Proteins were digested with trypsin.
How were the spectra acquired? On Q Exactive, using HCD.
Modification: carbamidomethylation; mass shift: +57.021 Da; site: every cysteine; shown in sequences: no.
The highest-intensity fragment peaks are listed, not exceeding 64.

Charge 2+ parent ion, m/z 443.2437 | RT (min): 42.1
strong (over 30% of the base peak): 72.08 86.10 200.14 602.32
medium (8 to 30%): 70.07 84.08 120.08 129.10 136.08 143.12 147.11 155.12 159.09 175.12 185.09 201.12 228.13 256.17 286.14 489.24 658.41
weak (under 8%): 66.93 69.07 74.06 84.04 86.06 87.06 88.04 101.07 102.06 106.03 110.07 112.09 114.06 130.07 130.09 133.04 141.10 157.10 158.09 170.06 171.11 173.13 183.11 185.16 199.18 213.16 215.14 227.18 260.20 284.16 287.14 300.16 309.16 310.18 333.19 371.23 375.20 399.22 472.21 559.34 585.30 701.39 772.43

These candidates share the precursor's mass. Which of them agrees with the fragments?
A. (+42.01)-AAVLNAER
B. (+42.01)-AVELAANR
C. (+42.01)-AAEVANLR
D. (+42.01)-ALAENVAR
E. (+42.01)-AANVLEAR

The answer is (+42.01)-AAVLNAER, option A.

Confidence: almost certain
Matched peaks: 72.08 is Imm-V, 84.04 is Imm-E-H2O, 86.06 is a(1), 86.10 is Imm-L/I, 87.06 is Imm-N, 102.06 is Imm-E, 112.09 is Imm-R-NH3, 114.06 is b(1), 143.12 is internal AV-CO, 157.10 is a(2), 158.09 is y(1)-NH3, 171.11 is internal AV, 175.12 is y(1), 185.09 is b(2), 185.16 is internal VL-CO, 200.14 is internal LN-CO, 213.16 is internal VL, 228.13 is internal LN, 256.17 is a(3), 284.16 is b(3), 287.14 is y(2)-NH3, 375.20 is y(3), 472.21 is y(4)-NH3, 489.24 is y(4), 585.30 is y(5)-NH3, 602.32 is y(5), 701.39 is y(6), 772.43 is y(7)